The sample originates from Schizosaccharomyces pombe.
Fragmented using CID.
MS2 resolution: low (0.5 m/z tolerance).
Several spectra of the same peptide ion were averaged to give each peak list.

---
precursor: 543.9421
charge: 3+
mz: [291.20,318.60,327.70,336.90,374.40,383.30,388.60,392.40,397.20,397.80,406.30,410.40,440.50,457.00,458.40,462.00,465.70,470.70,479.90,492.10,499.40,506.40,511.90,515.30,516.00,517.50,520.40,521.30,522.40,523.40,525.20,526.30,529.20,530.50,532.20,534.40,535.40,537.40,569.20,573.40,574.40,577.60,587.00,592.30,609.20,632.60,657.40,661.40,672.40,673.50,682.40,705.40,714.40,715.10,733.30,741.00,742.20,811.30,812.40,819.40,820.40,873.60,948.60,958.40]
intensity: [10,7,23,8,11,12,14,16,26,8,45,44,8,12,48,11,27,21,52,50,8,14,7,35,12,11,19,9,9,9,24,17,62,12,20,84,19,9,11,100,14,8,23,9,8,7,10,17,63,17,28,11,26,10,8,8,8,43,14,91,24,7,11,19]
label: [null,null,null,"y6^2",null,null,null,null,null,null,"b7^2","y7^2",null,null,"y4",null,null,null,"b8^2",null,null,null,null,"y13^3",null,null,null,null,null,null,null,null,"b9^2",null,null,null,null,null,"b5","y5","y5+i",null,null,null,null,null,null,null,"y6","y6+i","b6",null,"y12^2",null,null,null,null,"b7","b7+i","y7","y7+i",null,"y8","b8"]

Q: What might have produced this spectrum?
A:
* SDTHQIEFVDPTIK [0.99]

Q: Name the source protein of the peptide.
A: Late secretory pathway protein avl9 (avl9, O13943), residues 301 to 314.